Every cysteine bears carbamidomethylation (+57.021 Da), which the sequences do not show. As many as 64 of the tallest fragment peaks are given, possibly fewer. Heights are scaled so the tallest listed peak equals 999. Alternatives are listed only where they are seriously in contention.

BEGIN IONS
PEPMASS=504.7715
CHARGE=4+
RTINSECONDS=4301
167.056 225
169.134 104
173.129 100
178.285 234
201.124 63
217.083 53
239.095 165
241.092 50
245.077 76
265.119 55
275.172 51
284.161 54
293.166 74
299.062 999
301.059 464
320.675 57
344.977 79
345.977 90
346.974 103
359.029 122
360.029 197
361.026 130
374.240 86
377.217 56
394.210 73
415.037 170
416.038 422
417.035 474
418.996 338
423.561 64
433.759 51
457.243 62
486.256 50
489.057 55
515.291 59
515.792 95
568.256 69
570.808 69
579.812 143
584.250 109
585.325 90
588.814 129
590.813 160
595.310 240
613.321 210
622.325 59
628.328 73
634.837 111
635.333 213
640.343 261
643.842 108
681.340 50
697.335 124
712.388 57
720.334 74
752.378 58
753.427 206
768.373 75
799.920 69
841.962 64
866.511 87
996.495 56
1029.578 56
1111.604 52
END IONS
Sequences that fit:
- VTDITTVQEYLLHEVQK [0.50]
- VTDLTTVQEYLLHEVQK [0.50]
The I/L forms fit the peaks equally well.
Labelled peaks, taking the likeliest candidate:
- 640.343: y5
- 635.333: y10-17^2+
- 613.321: b6-18
- 753.427: y6
- 579.812: y9^2+
- 634.837: y10-18^2+
- 643.842: y10^2+
- 173.129: a2
- 866.511: y7
- 374.240: y3
- 570.808: y9-18^2+
- 841.962: y14-18^2+
- 201.124: b2
- 515.291: y8^2+
- 320.675: y5^2+
- 712.388: b7-18
- 377.217: y6^2+
- 1029.578: y8
- 275.172: y2
- 433.759: y7^2+
- 486.256: y4-17

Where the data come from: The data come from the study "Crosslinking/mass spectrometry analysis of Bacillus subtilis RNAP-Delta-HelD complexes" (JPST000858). enzyme=trypsin. Instrument: Orbitrap Fusion Lumos.